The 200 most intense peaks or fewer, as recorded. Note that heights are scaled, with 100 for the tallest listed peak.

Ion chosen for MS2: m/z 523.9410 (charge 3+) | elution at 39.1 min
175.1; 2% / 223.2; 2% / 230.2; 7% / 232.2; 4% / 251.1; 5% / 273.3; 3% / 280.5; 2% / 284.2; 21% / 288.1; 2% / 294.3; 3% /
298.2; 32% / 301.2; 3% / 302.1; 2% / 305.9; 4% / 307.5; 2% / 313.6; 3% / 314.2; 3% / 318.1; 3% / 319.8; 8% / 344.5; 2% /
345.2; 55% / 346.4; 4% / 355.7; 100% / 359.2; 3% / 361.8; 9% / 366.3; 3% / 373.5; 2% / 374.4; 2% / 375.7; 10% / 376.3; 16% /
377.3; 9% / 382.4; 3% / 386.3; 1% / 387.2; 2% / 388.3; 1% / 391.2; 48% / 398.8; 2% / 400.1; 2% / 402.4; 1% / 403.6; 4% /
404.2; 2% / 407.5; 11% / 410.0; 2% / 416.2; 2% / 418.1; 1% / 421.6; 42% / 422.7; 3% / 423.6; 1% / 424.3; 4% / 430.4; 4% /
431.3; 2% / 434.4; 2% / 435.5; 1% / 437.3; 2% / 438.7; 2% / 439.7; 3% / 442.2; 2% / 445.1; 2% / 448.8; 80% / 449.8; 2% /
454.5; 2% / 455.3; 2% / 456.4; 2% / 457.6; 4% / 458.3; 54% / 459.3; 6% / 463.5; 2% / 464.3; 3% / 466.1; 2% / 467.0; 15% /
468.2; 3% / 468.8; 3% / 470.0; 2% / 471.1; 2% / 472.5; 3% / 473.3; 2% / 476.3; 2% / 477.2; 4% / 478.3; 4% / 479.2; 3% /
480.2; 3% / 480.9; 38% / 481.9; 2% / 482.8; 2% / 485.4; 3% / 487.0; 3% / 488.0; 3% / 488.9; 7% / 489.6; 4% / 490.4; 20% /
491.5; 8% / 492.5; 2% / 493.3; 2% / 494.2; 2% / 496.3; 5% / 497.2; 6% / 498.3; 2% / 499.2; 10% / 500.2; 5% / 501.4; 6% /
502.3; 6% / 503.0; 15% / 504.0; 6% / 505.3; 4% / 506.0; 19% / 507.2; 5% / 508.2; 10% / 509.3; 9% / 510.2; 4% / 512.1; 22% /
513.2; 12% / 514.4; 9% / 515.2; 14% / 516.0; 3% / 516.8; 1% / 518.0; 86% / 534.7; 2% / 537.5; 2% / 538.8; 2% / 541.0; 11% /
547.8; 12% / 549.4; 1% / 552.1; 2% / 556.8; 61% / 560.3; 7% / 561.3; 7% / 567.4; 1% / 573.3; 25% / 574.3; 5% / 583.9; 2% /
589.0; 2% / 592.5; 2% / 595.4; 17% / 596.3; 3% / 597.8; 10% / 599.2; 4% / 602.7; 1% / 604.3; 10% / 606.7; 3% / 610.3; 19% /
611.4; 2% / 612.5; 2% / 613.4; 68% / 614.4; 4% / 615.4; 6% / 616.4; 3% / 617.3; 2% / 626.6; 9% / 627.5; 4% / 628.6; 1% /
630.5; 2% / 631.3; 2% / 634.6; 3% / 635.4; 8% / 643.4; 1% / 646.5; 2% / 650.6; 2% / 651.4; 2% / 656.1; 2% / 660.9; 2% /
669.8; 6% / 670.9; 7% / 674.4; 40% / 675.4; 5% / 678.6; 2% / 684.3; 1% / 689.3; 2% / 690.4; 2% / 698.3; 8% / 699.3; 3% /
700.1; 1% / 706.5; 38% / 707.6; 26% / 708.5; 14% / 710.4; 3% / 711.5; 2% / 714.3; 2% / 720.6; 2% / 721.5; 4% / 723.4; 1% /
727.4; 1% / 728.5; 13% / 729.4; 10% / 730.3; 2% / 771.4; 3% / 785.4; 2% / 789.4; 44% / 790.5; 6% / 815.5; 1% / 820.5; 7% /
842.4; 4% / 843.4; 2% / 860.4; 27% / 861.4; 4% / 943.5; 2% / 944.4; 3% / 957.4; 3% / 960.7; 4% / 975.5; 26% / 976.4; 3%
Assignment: [TMT6plex]-DLHDAN[Deamidated]TDLIGR
Certainty: 99%
PTMs: a TMT 6/10/11-plex tag on the N-terminus and deamidation on N6; Elemental formula: C63[13C]4H109N18[15N]O24; Monoisotopic mass: 1568.7997 Da; Mass error: +0.9 ppm; Bond coverage: 7 of 11; From protein: Monocarboxylate transporter 1 (SLC16A1, P53985)
Explained peaks:
m/z 175.1: y(1)
m/z 232.2: y(2)
m/z 298.2: b(3)²⁺
m/z 345.2: y(3) or b(1)
m/z 355.7: b(4)²⁺
m/z 391.2: b(5)²⁺
m/z 448.8: b(6)²⁺
m/z 458.3: y(4) or b(2)
m/z 490.4: b(7)-H2O²⁺
m/z 499.2: b(7)²⁺
m/z 518.0: p-H2O³⁺
m/z 547.8: b(8)-H2O²⁺ or y(10)-H2O²⁺
m/z 556.8: y(10)²⁺ or b(8)²⁺
m/z 573.3: y(5)
m/z 574.3: y(5) isotope
m/z 595.4: b(3)
m/z 596.3: b(3) isotope
m/z 604.3: b(9)-H2O²⁺ or y(11)-H2O²⁺
m/z 613.4: y(11)²⁺ or b(9)²⁺
m/z 674.4: y(6)
m/z 675.4: y(6) isotope
m/z 698.3: b(11)²⁺
m/z 710.4: b(4)
m/z 711.5: b(4) isotope
m/z 789.4: y(7)
m/z 790.5: y(7) isotope
m/z 860.4: y(8)
m/z 861.4: y(8) isotope
m/z 975.5: y(9)
m/z 976.4: y(9) isotope

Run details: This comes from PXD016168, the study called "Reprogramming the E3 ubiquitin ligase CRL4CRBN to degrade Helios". Species of origin: Homo sapiens. Conditions of this sample: run type: fraction series; strain: Jurkat; material: cells; health: T-cell acute lymphoblastic leukemia cell line; time: 4 hours; tmt channels: vehicle (DMSO) x3, ALV1 1 µM, ALV2 1 µM; fraction: 4. Proteolytic enzyme: trypsin. Spectra were recorded on Orbitrap Fusion Lumos using CID fragmentation. Expect fragment mass errors of up to 0.5 m/z.